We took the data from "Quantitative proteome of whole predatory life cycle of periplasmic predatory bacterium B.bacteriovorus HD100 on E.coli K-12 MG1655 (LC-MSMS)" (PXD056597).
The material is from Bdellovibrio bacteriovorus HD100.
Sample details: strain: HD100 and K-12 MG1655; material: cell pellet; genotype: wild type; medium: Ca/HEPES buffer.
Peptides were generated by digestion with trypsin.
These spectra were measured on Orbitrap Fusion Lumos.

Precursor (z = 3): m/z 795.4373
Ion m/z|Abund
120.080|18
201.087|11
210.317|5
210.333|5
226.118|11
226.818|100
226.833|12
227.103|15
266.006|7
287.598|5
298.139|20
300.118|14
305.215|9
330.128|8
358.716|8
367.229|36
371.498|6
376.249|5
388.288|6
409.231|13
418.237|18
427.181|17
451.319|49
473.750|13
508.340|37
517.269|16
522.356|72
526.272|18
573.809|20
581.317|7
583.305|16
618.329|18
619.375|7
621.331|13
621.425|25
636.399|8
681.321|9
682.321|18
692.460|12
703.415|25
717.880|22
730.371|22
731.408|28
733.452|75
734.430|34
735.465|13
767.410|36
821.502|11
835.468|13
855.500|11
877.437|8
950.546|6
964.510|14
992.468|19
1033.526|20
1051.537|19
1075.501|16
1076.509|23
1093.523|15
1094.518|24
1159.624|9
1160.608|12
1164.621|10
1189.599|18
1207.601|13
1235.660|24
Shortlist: {"[TMTpro]-QGMITESLAQAEEAVAK[TMTpro]": "99%"}
PTMs: a TMTpro tag on the N-terminus and a TMTpro tag on K17; Formula: C90[13C]14H176N22[15N]4O34S; Calculated mass: 2383.2914 Da; Protein's organism: Bdellovibrio bacteriovorus; Observed mass: 2383.290 Da; Residues the ladder does not order: Q1-M3, Q10-A11
Labelled peaks: y_1 = 451.32, y_2 = 522.36, y_3 = 621.43, y_4 = 692.46, y_5 = 821.50, y_6 = 950.55, b_3 = 621.33, b_4 = 734.43, b_5 = 835.47, b_6 = 964.51, b_7 = 1051.54, b_8 = 1164.62, b_9 = 1235.66, b_7-H2O = 1033.53, int. AEE = 330.13, whole tag = 305.22